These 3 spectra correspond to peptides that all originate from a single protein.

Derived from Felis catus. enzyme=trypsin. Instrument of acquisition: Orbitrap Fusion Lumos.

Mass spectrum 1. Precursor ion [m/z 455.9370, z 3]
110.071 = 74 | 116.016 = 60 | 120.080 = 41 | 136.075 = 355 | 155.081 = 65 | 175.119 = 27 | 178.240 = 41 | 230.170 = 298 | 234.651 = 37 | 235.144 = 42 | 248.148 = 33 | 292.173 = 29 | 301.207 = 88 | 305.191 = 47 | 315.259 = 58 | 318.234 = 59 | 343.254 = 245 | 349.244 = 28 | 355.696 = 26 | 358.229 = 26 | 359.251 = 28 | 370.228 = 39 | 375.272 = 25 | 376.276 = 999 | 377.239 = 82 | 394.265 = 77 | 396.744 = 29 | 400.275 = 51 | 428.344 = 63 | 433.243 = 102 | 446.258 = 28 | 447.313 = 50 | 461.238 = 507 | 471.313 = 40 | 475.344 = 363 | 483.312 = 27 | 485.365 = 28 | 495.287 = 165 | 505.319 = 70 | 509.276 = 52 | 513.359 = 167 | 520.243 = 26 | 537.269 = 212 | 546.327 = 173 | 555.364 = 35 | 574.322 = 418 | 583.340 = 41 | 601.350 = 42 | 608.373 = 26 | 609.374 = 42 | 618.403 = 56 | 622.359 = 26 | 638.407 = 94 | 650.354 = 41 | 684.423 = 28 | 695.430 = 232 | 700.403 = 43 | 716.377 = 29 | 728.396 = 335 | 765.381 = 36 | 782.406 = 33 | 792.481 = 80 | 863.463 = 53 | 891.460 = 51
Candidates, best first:
1. (+229.16)-AC(+57.02)LPGYVK(+229.16), probability 99%
Identified fragments: 376.28 = y1, 475.34 = y2, 638.41 = y3, 695.43 = y4, 792.48 = y5, 396.74 = y5^2, 301.21 = b1, 461.24 = b2, 574.32 = b3, 728.40 = b5, 891.46 = b6, 359.25 = y1-NH3, 433.24 = a2, 546.33 = a3, 700.40 = a5, 863.46 = a6, 155.08 = internal PG, 136.08 = imm Y, 230.17 = cleaved tag

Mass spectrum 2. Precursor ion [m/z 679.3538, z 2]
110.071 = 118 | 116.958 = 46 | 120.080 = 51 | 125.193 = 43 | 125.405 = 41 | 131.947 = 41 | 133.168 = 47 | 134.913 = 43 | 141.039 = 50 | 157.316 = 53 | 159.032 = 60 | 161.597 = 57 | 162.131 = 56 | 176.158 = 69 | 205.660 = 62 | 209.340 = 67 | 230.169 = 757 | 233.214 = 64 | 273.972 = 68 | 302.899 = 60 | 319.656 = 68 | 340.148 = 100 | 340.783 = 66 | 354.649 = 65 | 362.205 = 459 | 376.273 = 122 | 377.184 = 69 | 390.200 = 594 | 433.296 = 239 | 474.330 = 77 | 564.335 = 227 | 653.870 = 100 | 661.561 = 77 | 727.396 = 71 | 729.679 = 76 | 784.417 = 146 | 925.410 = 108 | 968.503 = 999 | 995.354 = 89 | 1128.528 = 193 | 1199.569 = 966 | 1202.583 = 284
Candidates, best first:
1. (+229.16)-C(+57.02)PSGYMGK(+229.16), probability 99%
Identified fragments: 376.27 = y1, 433.30 = y2, 564.34 = y3, 727.40 = y4, 784.42 = y5, 968.50 = y7, 390.20 = b1, 925.41 = b6, 362.21 = a1, 230.17 = cleaved tag

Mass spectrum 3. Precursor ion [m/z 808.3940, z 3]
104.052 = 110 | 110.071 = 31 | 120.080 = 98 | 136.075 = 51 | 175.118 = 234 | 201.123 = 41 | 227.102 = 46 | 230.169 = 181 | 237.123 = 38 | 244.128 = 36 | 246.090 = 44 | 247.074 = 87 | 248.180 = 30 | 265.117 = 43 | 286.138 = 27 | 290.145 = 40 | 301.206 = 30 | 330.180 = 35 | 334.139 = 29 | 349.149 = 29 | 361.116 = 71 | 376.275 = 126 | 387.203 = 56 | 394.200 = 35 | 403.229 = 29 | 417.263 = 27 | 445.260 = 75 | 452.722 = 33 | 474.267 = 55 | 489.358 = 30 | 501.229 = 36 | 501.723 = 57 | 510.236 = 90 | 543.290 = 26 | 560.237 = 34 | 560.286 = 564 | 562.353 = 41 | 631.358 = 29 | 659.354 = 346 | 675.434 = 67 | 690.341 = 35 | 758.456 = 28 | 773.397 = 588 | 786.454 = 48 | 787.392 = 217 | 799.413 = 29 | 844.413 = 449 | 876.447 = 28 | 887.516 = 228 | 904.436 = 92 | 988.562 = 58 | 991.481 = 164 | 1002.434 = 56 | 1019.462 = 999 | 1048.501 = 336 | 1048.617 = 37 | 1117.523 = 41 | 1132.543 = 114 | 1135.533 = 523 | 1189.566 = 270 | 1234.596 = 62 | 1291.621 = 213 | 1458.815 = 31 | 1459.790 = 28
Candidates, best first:
1. (+229.16)-SGADVNMDIGVSGFGPESAIDR, probability 99%
Identified fragments: 175.12 = y1, 290.15 = y2, 403.23 = y3, 474.27 = y4, 690.34 = y6, 787.39 = y7, 394.20 = y7^2, 844.41 = y8, 991.48 = y9, 1048.50 = y10, 1135.53 = y11, 1234.60 = y12, 1291.62 = y13, 445.26 = b3, 560.29 = b4, 659.35 = b5, 773.40 = b6, 904.44 = b7, 1019.46 = b8, 1132.54 = b9, 1189.57 = b10, 543.29 = y5-H2O, 1117.52 = y11-H2O, 1002.43 = b8-NH3, 417.26 = a3, 631.36 = a5, 876.45 = a7, 227.10 = internal PE, 244.13 = internal GVS, 246.09 = internal NM, 247.07 = internal MD, 286.14 = internal ADV, 349.15 = internal SGFG, 361.12 = internal NMD, 104.05 = imm M, 120.08 = imm F, 230.17 = cleaved tag

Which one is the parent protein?
EGF-like domain-containing protein (LRP2, A0ABI8A380).